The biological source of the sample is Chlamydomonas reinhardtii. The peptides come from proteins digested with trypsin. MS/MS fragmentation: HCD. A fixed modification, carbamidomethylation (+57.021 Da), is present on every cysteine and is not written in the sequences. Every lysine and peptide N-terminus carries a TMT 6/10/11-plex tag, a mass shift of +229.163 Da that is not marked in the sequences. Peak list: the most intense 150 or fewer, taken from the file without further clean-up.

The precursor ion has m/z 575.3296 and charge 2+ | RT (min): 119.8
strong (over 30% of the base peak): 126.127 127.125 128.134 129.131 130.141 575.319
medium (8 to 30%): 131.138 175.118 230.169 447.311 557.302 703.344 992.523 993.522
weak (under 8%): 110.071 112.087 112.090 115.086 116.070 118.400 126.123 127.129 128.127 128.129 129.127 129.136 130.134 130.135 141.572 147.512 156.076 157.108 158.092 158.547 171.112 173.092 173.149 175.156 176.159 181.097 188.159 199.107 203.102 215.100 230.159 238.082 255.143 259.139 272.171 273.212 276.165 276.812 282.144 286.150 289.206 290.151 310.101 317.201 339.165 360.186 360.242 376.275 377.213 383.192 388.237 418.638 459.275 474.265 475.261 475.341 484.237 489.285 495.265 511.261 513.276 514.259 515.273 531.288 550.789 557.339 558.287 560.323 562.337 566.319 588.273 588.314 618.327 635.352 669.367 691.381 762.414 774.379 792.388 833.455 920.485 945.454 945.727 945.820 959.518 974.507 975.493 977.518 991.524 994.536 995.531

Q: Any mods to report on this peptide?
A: No modifications to list.

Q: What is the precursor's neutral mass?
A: Taking the proton mass 1.00728 off the m/z and then multiplying by 2 gives 1148.645 Da.

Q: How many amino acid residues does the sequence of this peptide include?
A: It has 7 residues.

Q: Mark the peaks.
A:
376.275	y1 +K
447.311	y2 +A
562.337	y3 +D
691.381	y4 +E
762.414	y5 +A
833.455	y6 +A
317.201	b1 +S
388.237	b2 +A
459.275	b3 +A
588.314	b4 +E
703.344	b5 +D
774.379	b6 +A
289.206	a1
360.242	a2
560.323	a4
566.319	precursor-H2O(2+)
230.169	whole tag
126.123	reporter ion
126.127	reporter ion
127.125	reporter ion
127.129	reporter ion
128.127	reporter ion
128.129	reporter ion
128.134	reporter ion
129.127	reporter ion
129.131	reporter ion
129.136	reporter ion
130.134	reporter ion
130.135	reporter ion
130.141	reporter ion
131.138	reporter ion

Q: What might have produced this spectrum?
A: SAAEDAK
Match confidence: 0.99
Alternatives: none in contention